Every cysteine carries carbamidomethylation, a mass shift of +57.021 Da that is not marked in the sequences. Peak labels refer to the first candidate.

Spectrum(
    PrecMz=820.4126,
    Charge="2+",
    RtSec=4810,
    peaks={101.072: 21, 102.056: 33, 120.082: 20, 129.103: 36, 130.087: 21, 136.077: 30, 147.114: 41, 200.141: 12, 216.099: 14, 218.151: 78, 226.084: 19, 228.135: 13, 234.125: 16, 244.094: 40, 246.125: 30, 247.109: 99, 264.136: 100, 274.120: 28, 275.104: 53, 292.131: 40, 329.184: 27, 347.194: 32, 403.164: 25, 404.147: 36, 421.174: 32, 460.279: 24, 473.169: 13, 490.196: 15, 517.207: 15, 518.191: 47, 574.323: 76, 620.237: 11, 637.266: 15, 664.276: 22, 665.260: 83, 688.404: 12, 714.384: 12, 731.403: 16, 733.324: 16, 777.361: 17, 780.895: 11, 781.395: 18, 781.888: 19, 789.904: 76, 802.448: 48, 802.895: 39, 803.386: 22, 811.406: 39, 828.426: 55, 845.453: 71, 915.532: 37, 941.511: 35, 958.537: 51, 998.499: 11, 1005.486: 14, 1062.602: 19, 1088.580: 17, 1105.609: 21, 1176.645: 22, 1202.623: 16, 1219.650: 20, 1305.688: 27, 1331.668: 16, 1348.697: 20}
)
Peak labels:
m/z 264.136: a2
m/z 665.260: b5-17
m/z 218.151: y2
m/z 574.323: y5
m/z 845.453: y7
m/z 828.426: y7-17
m/z 275.104: b2-17
m/z 958.537: y8
m/z 518.191: b4-17
m/z 147.114: y1
m/z 292.131: b2
m/z 244.094: int(EN)
m/z 811.406: precursor-18(2+)
m/z 129.103: y1-18
m/z 404.147: b3-17
m/z 941.511: y8-17
m/z 102.056: imm. E
m/z 347.194: y3
m/z 421.174: b3
m/z 136.077: imm. Y
m/z 274.120: b2-18
m/z 329.184: y3-18
m/z 403.164: b3-18
m/z 460.279: y4
m/z 664.276: b5-18
m/z 130.087: y1-17
m/z 101.072: a1
m/z 1105.609: y9
m/z 120.082: imm. F
m/z 1348.697: y11
m/z 1219.650: y10
m/z 226.084: int(EN-18)
m/z 777.361: b6-18
m/z 1088.580: y9-17
m/z 1331.668: y11-17
m/z 731.403: y6
m/z 1202.623: y10-17
m/z 517.207: b4-18
m/z 216.099: int(EN-28)
m/z 228.135: int(IN)
m/z 714.384: y6-17
m/z 200.141: y2-18
Peptide call: QYENFINR[Deamidated]NLEAK [0.95]
Modifications: citrullination on R8 | Elemental formula: C72H110N20O24 | Calculated monoisotopic mass: 1638.8002 Da | Explained intensity: 71% | Cleavages seen: 11 of 12

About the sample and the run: The origin of the sample is Homo sapiens. Experimental condition: material: saliva; clinical group: healthy. Digest: trypsin. How were the ions fragmented? By HCD.